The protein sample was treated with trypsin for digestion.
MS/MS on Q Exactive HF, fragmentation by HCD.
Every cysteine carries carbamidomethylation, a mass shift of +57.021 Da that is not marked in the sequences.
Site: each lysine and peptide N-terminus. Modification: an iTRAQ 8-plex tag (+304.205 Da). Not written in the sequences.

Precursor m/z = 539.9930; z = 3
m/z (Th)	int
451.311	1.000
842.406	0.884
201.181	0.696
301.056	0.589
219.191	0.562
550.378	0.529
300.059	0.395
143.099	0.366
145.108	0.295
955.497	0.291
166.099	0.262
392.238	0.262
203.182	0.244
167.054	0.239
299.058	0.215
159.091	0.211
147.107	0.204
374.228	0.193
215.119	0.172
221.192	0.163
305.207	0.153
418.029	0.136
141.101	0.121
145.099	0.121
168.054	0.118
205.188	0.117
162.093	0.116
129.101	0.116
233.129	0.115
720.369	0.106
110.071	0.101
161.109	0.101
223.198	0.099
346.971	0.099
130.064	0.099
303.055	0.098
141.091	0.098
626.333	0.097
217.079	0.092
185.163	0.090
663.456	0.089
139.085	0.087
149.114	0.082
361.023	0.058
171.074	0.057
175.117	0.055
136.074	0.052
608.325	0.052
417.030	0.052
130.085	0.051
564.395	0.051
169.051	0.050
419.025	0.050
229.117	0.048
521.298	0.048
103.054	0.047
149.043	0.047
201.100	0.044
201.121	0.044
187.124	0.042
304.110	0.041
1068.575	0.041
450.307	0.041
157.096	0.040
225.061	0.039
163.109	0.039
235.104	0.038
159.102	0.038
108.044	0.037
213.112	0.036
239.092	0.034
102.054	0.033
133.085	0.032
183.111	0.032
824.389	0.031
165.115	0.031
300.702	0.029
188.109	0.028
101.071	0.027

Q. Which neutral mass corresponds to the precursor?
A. 1616.957 Da, calculated as (m/z − 1.00728) × 3.

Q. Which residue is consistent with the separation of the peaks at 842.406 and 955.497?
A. The spacing of 113.091 matches leucine or isoleucine (L/I), whose residue mass is 113.084.

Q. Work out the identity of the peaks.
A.
mz,ion
304.110,int(STD)
305.207,tag ion
392.238,b1
451.311,y1
521.298,b2-18
550.378,y2
608.325,b3-18
626.333,b3
663.456,y3
824.389,b5-18
842.406,b5
955.497,b6
1068.575,b7

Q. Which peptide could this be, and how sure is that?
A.
- SFSTDLLVK (99%)

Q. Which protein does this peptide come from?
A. Probable citrate synthase, mitochondrial (Cs1, Q9W401), residues 452 to 460 (other genes whose proteins hold it: 1).

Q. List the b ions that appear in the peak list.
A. b1, b3, b5, b6 and b7.

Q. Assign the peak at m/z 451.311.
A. The annotation at m/z 451.311 is y1, which stands for the last residue (K), charge 1+.

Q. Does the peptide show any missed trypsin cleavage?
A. None were missed.